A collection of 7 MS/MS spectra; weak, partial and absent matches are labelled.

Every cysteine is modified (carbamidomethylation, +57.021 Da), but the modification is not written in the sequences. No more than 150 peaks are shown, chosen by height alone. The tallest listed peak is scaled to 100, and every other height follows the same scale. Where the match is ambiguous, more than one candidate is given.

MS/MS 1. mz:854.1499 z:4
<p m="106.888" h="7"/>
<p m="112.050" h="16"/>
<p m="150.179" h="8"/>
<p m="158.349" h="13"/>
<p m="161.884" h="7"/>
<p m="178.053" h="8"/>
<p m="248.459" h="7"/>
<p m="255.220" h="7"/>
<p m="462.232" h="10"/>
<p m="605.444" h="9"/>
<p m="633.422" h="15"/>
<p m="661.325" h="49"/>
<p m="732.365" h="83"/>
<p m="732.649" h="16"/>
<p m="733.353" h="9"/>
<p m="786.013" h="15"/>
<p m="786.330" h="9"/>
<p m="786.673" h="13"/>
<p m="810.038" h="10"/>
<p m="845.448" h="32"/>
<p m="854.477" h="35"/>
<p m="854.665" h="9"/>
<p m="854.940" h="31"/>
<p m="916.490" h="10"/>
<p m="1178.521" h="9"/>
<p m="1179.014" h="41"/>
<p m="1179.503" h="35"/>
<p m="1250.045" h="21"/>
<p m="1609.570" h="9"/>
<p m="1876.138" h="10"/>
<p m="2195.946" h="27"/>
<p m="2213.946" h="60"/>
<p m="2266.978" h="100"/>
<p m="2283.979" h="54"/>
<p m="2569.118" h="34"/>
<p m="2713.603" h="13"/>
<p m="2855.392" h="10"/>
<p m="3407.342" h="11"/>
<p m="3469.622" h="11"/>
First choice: MEAERLAQMQQLSHQDDDSAAAAALAAQTGER
Posterior probability: 0.60
Identified fragments:
462.232,y4
661.325,y6
732.365,y7
845.448,y8
916.490,y9
2213.946,b19
1178.521,b21(2+)
786.013,b21(3+)
2569.118,b24
2195.946,b19-H2O
2266.978,b20-H2O

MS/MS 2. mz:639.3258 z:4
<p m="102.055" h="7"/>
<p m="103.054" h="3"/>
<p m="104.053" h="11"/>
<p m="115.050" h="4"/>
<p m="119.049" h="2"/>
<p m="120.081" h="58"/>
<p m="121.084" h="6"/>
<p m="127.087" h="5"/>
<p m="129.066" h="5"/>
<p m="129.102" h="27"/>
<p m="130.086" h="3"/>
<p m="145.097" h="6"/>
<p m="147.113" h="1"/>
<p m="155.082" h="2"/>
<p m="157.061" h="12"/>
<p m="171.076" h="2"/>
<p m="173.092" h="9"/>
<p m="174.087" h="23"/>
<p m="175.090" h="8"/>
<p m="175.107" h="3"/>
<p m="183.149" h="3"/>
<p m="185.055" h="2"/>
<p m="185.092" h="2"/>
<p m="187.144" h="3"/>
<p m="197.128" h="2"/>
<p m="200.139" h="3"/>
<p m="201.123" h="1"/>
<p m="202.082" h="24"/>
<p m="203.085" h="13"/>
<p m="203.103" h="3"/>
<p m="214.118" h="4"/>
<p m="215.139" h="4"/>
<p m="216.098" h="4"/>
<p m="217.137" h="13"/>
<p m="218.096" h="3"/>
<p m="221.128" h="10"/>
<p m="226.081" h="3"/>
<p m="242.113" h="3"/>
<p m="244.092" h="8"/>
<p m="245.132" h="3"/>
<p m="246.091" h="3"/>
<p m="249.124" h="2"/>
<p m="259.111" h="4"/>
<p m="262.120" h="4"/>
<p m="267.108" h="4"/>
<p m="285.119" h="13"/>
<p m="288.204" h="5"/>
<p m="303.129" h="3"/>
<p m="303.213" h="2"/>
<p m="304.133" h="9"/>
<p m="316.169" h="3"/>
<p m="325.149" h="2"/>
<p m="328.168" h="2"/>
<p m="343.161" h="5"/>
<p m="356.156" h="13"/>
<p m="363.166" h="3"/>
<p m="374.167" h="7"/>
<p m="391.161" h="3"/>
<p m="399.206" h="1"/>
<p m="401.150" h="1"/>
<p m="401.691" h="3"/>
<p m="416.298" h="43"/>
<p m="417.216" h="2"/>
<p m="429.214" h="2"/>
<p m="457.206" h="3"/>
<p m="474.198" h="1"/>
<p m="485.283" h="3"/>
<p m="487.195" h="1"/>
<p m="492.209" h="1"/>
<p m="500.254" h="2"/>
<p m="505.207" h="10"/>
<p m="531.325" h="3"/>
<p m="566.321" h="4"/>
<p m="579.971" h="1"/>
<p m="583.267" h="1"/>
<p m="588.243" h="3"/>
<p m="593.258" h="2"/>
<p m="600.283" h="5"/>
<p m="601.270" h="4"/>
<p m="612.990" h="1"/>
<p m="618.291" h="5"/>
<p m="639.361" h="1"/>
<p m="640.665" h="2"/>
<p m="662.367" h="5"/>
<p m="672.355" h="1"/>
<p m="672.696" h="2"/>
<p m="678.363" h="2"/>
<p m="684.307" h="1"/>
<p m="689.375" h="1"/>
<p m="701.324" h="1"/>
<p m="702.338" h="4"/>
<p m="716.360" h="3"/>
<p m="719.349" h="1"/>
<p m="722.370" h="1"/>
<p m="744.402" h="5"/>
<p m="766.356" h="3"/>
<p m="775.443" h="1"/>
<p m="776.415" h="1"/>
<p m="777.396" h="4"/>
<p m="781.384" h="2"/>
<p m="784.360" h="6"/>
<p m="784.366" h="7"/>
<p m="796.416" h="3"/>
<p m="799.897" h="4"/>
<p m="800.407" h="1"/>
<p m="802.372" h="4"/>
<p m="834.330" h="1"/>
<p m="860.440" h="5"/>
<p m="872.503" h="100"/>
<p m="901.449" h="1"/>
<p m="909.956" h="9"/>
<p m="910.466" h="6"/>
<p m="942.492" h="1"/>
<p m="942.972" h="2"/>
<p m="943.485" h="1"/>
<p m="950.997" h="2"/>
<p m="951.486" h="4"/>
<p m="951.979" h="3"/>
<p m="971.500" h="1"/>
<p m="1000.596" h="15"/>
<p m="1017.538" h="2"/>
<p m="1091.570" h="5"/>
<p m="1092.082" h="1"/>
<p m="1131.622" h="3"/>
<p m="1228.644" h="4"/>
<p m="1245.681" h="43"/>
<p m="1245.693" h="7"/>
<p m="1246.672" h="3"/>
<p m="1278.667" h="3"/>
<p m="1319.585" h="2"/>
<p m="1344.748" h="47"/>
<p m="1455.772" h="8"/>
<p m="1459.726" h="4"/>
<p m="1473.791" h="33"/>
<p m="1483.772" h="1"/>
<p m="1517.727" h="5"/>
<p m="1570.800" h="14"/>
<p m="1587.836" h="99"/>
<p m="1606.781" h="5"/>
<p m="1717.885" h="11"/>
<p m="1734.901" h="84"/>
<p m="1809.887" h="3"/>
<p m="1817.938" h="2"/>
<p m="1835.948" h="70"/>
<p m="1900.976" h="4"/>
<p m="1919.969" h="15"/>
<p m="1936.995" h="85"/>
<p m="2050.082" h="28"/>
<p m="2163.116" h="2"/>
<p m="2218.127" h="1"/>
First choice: NSTAMLTTFNEVNMKPIMDLRK
Posterior probability: 0.99
Identified fragments:
147.113,y1
303.213,y2
416.298,y3
531.325,y4
662.367,y5
775.443,y6
872.503,y7
1000.596,y8
566.321,y9(2+)
1245.681,y10
1344.748,y11
1473.791,y12
1587.836,y13
1734.901,y14
1835.948,y15
1936.995,y16
2050.082,y17
202.082,b2
303.129,b3
374.167,b4
505.207,b5
618.291,b6
129.102,y1-H2O
130.086,y1-NH3
200.139,y3-NH3(2+)
1228.644,y10-NH3
1455.772,y12-H2O
1570.800,y13-NH3
1717.885,y14-NH3
1817.938,y15-H2O
1919.969,y16-NH3
2163.116,y18-H2O
185.055,b2-NH3
285.119,b3-H2O
356.156,b4-H2O
487.195,b5-H2O
600.283,b6-H2O
601.270,b6-NH3
701.324,b7-H2O
802.372,b8-H2O
174.087,a2
145.097,internal-TA-CO
155.082,internal-TA-H2O
173.092,internal-TA
175.090,internal-AM-CO
175.107,internal-TT-CO
185.092,internal-TT-H2O
187.144,internal-LT-CO
197.128,internal-LT-H2O
203.085,internal-AM
203.103,internal-TT
214.118,internal-VN
215.139,internal-LT
216.098,internal-NE-CO
217.137,internal-ML-CO
218.096,internal-NM-CO
221.128,internal-TF-CO
226.081,internal-NE-H2O
244.092,internal-NE
245.132,internal-ML
246.091,internal-NM
249.124,internal-TF
262.120,internal-FN
304.133,internal-TAM
316.169,internal-AML
325.149,internal-NEV-H2O
343.161,internal-NEV
363.166,internal-TFN
391.161,internal-FNE
417.216,internal-TAML
457.206,internal-NEVN
474.198,internal-EVNM
492.209,internal-TFNE
102.055,imm E
104.053,imm M
120.081,imm F
121.084,imm F 13C

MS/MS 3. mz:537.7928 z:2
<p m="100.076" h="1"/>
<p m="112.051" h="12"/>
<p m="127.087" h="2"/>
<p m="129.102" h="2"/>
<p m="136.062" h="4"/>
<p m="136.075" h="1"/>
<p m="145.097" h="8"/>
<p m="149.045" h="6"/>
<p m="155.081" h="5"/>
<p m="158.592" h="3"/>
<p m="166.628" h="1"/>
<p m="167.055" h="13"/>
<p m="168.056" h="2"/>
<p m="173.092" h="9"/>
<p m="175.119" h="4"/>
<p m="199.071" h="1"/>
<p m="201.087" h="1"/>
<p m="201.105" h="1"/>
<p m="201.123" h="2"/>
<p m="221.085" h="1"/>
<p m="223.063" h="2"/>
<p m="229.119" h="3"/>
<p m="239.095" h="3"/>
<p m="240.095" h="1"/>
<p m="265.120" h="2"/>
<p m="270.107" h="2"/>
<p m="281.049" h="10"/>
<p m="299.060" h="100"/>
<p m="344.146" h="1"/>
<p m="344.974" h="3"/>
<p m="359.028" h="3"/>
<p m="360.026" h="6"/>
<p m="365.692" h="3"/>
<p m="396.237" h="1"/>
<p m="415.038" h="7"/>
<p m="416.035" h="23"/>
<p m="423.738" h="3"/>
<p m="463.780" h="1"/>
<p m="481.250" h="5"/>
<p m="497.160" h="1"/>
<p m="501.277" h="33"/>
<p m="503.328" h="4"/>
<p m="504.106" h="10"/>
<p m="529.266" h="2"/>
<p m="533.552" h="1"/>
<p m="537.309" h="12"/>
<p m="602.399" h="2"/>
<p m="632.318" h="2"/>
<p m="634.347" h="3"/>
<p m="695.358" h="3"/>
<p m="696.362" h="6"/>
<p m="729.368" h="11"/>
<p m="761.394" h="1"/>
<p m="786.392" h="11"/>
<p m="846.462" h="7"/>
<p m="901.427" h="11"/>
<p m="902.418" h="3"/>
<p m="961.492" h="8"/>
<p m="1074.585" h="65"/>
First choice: IDDEVTVKR
Posterior probability: 0.90
Identified fragments:
175.119,y1
503.328,y4
602.399,y5
846.462,y7
423.738,y7(2+)
961.492,y8
481.250,y8(2+)
229.119,b2
344.146,b3
201.123,a2
1074.585,precursor

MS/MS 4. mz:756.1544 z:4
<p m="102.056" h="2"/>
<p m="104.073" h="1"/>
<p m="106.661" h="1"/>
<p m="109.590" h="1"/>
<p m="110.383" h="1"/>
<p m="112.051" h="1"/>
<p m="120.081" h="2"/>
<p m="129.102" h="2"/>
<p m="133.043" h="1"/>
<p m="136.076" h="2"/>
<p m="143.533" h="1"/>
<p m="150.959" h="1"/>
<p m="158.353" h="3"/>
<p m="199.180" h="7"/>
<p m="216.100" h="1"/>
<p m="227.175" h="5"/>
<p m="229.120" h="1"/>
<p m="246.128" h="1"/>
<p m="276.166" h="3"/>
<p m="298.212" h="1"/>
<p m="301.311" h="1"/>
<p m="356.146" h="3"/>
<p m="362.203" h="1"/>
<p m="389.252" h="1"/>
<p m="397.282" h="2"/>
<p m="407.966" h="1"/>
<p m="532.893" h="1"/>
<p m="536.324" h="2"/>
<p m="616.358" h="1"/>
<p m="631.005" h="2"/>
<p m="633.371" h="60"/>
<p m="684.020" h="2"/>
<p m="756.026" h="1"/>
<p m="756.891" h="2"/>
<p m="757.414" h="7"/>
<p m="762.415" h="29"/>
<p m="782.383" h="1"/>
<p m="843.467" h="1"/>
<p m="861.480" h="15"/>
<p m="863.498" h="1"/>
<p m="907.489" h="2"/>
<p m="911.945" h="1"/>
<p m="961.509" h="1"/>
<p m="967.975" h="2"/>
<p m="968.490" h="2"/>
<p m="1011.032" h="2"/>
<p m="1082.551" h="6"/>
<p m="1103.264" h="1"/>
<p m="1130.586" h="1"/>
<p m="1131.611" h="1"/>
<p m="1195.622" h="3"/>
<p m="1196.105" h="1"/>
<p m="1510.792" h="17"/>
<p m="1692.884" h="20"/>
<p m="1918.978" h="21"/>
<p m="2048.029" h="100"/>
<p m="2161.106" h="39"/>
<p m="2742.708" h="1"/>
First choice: IIAVIHSEKERESAEPEELVEPFLTR
Posterior probability: 0.90
Identified fragments:
276.166,y2
389.252,y3
536.324,y4
633.371,y5
762.415,y6
861.480,y7
227.175,b2
298.212,b3
397.282,b4
863.498,b8
1692.884,b15
1918.978,b17
2048.029,b18
2161.106,b19
1130.586,b20(2+)
843.467,y7-H2O
199.180,a2
229.120,internal-VE
356.146,internal-EPE
102.056,imm E
120.081,imm F

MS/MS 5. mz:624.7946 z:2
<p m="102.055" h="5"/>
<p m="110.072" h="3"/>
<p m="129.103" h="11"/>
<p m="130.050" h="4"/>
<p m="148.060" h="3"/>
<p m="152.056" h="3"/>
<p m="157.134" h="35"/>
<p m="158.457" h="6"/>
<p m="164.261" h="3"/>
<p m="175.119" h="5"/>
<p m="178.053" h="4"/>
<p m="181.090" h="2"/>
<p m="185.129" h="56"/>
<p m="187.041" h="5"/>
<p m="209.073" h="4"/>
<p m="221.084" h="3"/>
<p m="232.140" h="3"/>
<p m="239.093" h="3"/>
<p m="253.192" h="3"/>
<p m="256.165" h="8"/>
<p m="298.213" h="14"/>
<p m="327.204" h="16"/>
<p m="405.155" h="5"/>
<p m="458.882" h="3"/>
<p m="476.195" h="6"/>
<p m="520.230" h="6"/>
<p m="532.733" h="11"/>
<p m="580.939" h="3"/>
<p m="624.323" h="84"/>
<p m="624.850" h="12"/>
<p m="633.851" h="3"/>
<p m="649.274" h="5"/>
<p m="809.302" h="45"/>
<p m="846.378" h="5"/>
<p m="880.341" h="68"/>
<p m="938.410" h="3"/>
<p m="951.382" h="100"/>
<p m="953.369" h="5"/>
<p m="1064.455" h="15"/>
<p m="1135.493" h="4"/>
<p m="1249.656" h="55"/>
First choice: IAIAACEQCGR
Posterior probability: 0.99
Identified fragments:
175.119,y1
232.140,y2
520.230,y4
649.274,y5
809.302,y6
405.155,y6(2+)
880.341,y7
951.382,y8
476.195,y8(2+)
1064.455,y9
532.733,y9(2+)
1135.493,y10
185.129,b2
298.213,b3
157.134,a2
256.165,internal-AIA
327.204,internal-AIAA
102.055,imm E

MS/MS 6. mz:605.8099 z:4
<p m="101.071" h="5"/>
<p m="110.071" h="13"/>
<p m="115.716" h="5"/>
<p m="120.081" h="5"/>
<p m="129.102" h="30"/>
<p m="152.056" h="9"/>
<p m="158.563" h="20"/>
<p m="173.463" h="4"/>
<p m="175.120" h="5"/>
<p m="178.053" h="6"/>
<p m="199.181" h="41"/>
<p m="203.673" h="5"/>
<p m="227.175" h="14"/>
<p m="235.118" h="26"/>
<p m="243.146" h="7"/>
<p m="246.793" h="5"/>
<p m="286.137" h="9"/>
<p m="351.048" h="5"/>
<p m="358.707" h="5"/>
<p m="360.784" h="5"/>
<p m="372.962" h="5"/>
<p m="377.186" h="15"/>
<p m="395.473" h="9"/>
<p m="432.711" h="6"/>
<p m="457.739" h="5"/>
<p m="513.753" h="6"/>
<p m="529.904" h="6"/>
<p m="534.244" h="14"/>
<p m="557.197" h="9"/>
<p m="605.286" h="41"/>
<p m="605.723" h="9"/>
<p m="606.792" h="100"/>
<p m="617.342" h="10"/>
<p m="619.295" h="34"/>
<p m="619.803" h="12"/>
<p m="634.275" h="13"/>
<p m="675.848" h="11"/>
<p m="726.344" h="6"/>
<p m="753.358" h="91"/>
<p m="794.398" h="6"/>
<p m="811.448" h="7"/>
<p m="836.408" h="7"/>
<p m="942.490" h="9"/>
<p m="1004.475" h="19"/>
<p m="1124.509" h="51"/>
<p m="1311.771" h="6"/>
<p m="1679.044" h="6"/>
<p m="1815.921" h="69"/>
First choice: ILNKPMNMQLLGDAQPHTGGER
Posterior probability: 0.90
Identified fragments:
175.120,y1
753.358,y7
377.186,y7(2+)
534.244,y10(2+)
1124.509,y11
619.295,y12(2+)
675.848,y13(2+)
227.175,b2
811.448,b7
942.490,b8
199.181,a2
235.118,internal-PH
243.146,internal-NK
286.137,internal-LGD
101.071,imm Q
110.071,imm H

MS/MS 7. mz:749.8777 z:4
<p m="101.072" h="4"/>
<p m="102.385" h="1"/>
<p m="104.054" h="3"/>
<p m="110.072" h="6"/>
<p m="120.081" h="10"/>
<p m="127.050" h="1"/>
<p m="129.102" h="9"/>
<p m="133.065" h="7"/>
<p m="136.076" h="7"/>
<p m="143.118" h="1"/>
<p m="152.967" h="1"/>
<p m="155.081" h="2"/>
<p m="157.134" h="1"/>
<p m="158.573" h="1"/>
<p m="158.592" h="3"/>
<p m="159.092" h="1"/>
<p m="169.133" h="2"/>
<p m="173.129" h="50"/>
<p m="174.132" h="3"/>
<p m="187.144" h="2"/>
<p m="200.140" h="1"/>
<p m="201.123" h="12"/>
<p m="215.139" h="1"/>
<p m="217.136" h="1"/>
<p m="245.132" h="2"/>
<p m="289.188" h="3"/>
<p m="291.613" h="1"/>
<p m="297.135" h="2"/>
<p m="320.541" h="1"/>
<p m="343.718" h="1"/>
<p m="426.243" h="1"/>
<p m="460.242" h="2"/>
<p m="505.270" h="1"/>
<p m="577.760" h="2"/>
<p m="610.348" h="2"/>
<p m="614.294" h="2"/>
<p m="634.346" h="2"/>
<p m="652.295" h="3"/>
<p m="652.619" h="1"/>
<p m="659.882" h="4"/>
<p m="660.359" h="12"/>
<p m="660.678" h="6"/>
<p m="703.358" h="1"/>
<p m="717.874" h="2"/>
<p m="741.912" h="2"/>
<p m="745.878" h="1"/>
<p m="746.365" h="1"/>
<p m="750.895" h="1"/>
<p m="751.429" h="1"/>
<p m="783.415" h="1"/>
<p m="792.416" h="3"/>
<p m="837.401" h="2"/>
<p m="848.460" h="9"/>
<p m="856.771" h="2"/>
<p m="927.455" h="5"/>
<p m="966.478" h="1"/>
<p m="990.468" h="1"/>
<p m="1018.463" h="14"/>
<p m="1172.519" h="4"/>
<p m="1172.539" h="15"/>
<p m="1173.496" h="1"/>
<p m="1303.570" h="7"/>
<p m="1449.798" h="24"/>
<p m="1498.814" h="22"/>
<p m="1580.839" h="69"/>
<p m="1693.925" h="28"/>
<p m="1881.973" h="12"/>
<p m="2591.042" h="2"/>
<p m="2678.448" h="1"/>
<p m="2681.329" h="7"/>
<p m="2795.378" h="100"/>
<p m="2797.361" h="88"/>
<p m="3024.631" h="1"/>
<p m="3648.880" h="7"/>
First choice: TVDDRPYGGGPGMLMMVQPLRDAIHAAK
Posterior probability: 0.90
Identified fragments:
289.188,y3
426.243,y4
610.348,y11(2+)
659.882,y12(2+)
1449.798,y13
1580.839,y14
1693.925,y15
1881.973,y17
660.359,y18(3+)
2681.329,y25
201.123,b2
1018.463,b10
1172.539,b12
1303.570,b13
652.295,b13(2+)
129.102,y1-H2O
200.140,y2-H2O
577.760,b12-H2O(2+)
173.129,a2
990.468,a10
155.081,internal-GP
217.136,internal-ML-CO
245.132,internal-ML
101.072,imm Q
104.054,imm M
110.072,imm H
136.076,imm Y
174.132,a2 13C

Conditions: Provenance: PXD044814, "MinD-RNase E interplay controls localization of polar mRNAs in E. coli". This sample is of Escherichia coli origin. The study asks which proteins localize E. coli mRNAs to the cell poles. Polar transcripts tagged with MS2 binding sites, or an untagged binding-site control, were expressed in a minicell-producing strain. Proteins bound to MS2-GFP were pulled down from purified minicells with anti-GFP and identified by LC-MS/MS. The protein sample was treated with trypsin for digestion. Acquisition was done on Q Exactive Plus. Fragments with a clear isotope pattern were recalculated as singly charged ions.